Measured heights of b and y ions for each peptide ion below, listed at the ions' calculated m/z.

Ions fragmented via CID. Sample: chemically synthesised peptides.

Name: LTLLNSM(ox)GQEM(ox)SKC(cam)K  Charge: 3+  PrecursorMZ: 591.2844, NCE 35
215.139	58 = b(2)
218.123	1 = y(3)++
261.639	2 = y(4)++
307.143	5 = y(2)
328.223	26 = b(3)
335.157	5 = y(5)++
399.678	4 = y(6)++
435.238	3 = y(3)
441.307	30 = b(4)
463.707	5 = y(7)++
492.218	29 = y(8)++
522.270	5 = y(4)
555.350	24 = b(5)
565.736	19 = y(9)++
609.252	49 = y(10)++
642.382	3 = b(6)
666.273	236 = y(11)++
669.306	6 = y(5)
722.815	422 = y(12)++
733.355	4 = b(13)++
779.357	999 = y(13)++
789.417	6 = b(7)
798.348	16 = y(6)
813.370	8 = b(14)++
829.881	180 = y(14)++
846.439	1 = b(8)
926.407	1 = y(7)
974.498	1 = b(9)
983.428	2 = y(8)
1103.540	1 = b(10)
1217.496	1 = y(10)
1250.576	1 = b(11)
1331.539	1 = y(11)

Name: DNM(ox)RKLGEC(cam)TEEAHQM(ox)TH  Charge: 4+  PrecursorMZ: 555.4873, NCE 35
156.077	25 = y(1)
221.108	5 = b(5)+++
230.077	27 = b(2)
247.443	4 = y(6)+++
257.124	53 = y(2)
266.613	18 = y(4)++
267.110	15 = b(4)++
277.810	12 = b(7)+++
290.457	21 = y(7)+++
331.158	22 = b(5)++
333.471	17 = y(8)+++
335.142	223 = y(5)++
367.154	12 = y(9)+++
370.661	999 = y(6)++
374.167	49 = b(9)+++
377.113	34 = b(3)
387.700	109 = b(6)++
404.160	72 = y(3)
416.211	26 = b(7)++
420.497	24 = y(10)+++
435.182	69 = y(7)++
463.512	41 = y(11)+++
480.732	54 = b(8)++
482.519	77 = y(12)+++
493.878	74 = b(12)+++
499.703	145 = y(8)++
517.557	308 = b(13)+++
520.214	398 = y(13)+++
532.218	229 = y(4)
533.214	266 = b(4)
550.227	1 = y(9)++
560.747	14 = b(9)++
562.912	8 = y(14)+++
563.244	144 = b(14)+++
605.930	196 = b(15)+++
611.271	51 = b(10)++
614.946	70 = y(15)+++
630.243	229 = y(10)++
654.942	294 = b(16)+++
661.309	396 = b(5)
663.957	77 = y(16)+++
669.277	186 = y(5)
675.792	235 = b(11)++
688.624	380 = b(17)+++
694.764	87 = y(11)++
701.972	24 = y(17)+++
723.275	215 = y(12)++
740.314	923 = b(12)++
740.314	923 = y(6)
774.393	24 = b(6)
775.832	284 = b(13)++
779.817	75 = y(13)++
831.414	22 = b(7)
844.362	135 = b(14)++
869.357	27 = y(7)
908.391	24 = b(15)++
960.457	17 = b(8)
995.432	1 = y(16)++
998.400	10 = y(8)
1032.433	4 = b(17)++
1099.447	7 = y(9)
1120.487	1 = b(9)
1221.535	1 = b(10)
1259.478	1 = y(10)
1350.578	1 = b(11)
1550.657	1 = b(13)

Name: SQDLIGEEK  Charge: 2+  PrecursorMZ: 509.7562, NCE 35
147.113	3 = y(1)
216.098	256 = b(2)
231.613	1 = y(4)++
276.155	61 = y(2)
288.155	1 = y(5)++
331.125	134 = b(3)
402.211	2 = y(7)++
405.198	35 = y(3)
444.209	146 = b(4)
462.219	438 = y(4)
466.240	33 = y(8)++
557.293	167 = b(5)
575.304	270 = y(5)
614.314	20 = b(6)
688.388	169 = y(6)
743.357	57 = b(7)
803.415	999 = y(7)
872.400	24 = b(8)
931.473	2 = y(8)

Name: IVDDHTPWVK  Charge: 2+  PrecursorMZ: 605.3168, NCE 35
213.160	179 = b(2)
246.181	84 = y(2)
328.187	99 = b(3)
341.164	16 = b(6)++
384.214	107 = y(6)++
432.261	103 = y(3)
441.727	104 = y(7)++
443.214	130 = b(4)
482.730	69 = b(8)++
499.241	999 = y(8)++
529.313	441 = y(4)
532.264	70 = b(9)++
548.775	509 = y(9)++
580.273	223 = b(5)
630.361	398 = y(5)
681.320	370 = b(6)
767.420	284 = y(6)
778.373	20 = b(7)
882.447	121 = y(7)
964.452	161 = b(8)
997.474	608 = y(8)
1063.521	334 = b(9)
1096.542	11 = y(9)

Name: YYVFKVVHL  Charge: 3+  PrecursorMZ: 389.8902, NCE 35
132.102	19 = y(1)
184.618	1 = y(3)++
234.152	32 = y(4)++
269.161	26 = y(2)
298.200	26 = y(5)++
327.134	131 = b(2)
351.186	14 = b(5)++
368.229	57 = y(3)
371.734	133 = y(6)++
400.721	3 = b(6)++
421.268	999 = y(7)++
426.202	39 = b(3)
450.255	1 = b(7)++
467.298	77 = y(4)
502.800	595 = y(8)++
518.784	110 = b(8)++
573.271	14 = b(4)
595.393	50 = y(5)
701.366	5 = b(5)
742.461	28 = y(6)
800.434	1 = b(6)
841.529	1 = y(7)
899.503	3 = b(7)

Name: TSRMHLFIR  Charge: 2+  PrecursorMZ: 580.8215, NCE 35
175.119	336 = y(1)
189.087	15 = b(2)
288.203	128 = y(2)
307.147	16 = b(5)++
343.211	80 = y(5)++
345.188	222 = b(3)
363.689	206 = b(6)++
408.731	55 = y(6)++
435.271	365 = y(3)
437.224	614 = b(7)++
476.229	111 = b(4)
486.782	300 = y(7)++
493.766	464 = b(8)++
530.298	174 = y(8)++
548.355	624 = y(4)
613.287	205 = b(5)
685.414	569 = y(5)
726.372	335 = b(6)
816.455	821 = y(6)
873.440	471 = b(7)
972.556	15 = y(7)
986.524	999 = b(8)
1059.588	3 = y(8)

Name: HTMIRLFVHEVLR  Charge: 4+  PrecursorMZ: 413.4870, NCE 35
120.061	83 = b(2)++
175.119	357 = y(1)
194.139	13 = y(3)++
218.462	22 = y(5)+++
239.114	82 = b(2)
242.123	54 = b(4)++
288.203	224 = y(2)
300.502	200 = b(7)+++
300.508	200 = y(7)+++
320.173	35 = b(5)++
327.190	179 = y(5)++
333.525	56 = b(8)+++
338.203	88 = y(8)+++
370.154	284 = b(3)
376.715	146 = b(6)++
376.724	146 = y(6)++
379.211	589 = b(9)+++
387.271	448 = y(3)
390.237	128 = y(9)+++
422.225	125 = b(10)+++
450.250	267 = b(7)++
450.259	267 = y(7)++
455.248	100 = b(11)+++
483.238	71 = b(4)
499.784	999 = b(8)++
505.294	670 = y(12)+++
516.314	749 = y(4)
568.313	313 = b(9)++
632.835	23 = b(10)++
639.340	9 = b(5)
641.393	100 = y(10)++
653.373	77 = y(5)
682.369	17 = b(11)++
706.913	6 = y(11)++
752.424	13 = b(6)
752.441	13 = y(6)
757.437	2 = y(12)++
899.492	18 = b(7)
899.510	18 = y(7)
998.560	27 = b(8)